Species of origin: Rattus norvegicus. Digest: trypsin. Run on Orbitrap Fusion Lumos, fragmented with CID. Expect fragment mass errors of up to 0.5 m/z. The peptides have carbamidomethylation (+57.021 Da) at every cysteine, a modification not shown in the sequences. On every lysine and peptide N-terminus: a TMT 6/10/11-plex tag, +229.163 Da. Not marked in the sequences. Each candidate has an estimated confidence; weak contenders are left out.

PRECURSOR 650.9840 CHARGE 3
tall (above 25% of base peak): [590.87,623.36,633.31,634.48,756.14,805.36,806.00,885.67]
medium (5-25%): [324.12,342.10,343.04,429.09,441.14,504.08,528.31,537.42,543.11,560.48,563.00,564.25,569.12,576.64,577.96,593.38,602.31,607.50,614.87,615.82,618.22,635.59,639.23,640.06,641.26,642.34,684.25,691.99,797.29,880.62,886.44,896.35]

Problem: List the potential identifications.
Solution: EAENPREVLDQVCY
Match probability: 0.99
Runners-up: -

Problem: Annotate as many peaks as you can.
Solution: [(324.12, "y2-H2O"), (342.10, "y2"), (441.14, "y3"), (528.31, "b7++"), (569.12, "y4"), (577.96, "b8++"), (634.48, "b9++"), (684.25, "y5"), (691.99, "b10++"), (756.14, "b11++"), (797.29, "y6"), (805.36, "b12++"), (885.67, "b13++"), (896.35, "y7")]